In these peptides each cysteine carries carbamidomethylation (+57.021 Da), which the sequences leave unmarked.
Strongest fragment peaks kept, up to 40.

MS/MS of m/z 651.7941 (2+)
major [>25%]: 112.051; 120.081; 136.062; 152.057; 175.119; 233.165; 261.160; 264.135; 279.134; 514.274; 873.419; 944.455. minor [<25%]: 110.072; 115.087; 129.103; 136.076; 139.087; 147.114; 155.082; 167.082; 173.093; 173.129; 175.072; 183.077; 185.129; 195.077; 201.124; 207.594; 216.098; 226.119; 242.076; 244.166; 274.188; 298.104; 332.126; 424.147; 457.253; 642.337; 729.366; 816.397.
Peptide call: LFAGSSGAGGGS(+79.97)VR
Match confidence: 99%
Runners-up: n/a
Modified residues: phosphorylation on S12
Theoretical neutral mass: 1301.5765 Da
Precursor error: -2.2 ppm
Observed mass: 1301.574 Da
Residues whose order the peaks leave open: L1-F2, A3-S12
Ions assigned: 120.081: imm F, 175.119: y1+, 216.098: int(AGS), 233.165: a2+, 261.160: b2+, 274.188: y2+, 424.147: y3-NH3+, 457.253: y5-H3PO4+, 514.274: y6-H3PO4+, 642.337: y8-H3PO4+, 729.366: y9-H3PO4+, 816.397: y10-H3PO4+, 873.419: y11-H3PO4+, 944.455: y12-H3PO4+

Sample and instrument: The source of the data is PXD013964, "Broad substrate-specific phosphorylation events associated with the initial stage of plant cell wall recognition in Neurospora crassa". This one is from Neurospora crassa. Analysis was carried out on Q Exactive.